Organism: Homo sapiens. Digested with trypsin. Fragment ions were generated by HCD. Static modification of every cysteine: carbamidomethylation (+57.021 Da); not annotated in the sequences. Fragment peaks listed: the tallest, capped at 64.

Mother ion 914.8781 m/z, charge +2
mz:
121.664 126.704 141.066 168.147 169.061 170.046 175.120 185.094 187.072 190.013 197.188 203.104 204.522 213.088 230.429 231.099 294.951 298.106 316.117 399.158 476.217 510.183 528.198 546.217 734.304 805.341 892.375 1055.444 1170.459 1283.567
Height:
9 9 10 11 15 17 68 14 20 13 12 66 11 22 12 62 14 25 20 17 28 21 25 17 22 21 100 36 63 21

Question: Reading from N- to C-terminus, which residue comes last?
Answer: Arginine (R).

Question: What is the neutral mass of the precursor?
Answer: Take the m/z, subtract 1.00728, multiply what remains by 2, and you get 1827.742 Da.

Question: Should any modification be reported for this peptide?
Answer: Yep: deamidation on N15.

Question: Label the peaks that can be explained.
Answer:
EG-H2O internal 169.061
y(1) 175.120
EG internal 187.072
a(2) 203.104
b(2)-H2O 213.088
b(2) 231.099
EEG-H2O internal 298.106
EEG internal 316.117
b(4)-H2O 399.158
y(4) 476.217
b(5)-H2O 528.198
b(5) 546.217
y(6) 734.304
y(7) 805.341
y(8) 892.375
y(9) 1055.444
y(10) 1170.459
y(11) 1283.567

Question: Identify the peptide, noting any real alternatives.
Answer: {"TEEGEIDYSAEEGEN[Deamidated]R": "99%"}

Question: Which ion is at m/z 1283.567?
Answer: The ion y(11) gives the peak at m/z 1283.567; it corresponds to the last 11 residues (IDYSAEEGENR), charge 1+.

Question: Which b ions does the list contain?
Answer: b2 and b5.

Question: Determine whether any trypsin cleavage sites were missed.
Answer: No, none.

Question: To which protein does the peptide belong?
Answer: Heterogeneous nuclear ribonucleoprotein L-like (HNRNPLL, Q8WVV9), residues 27 to 42.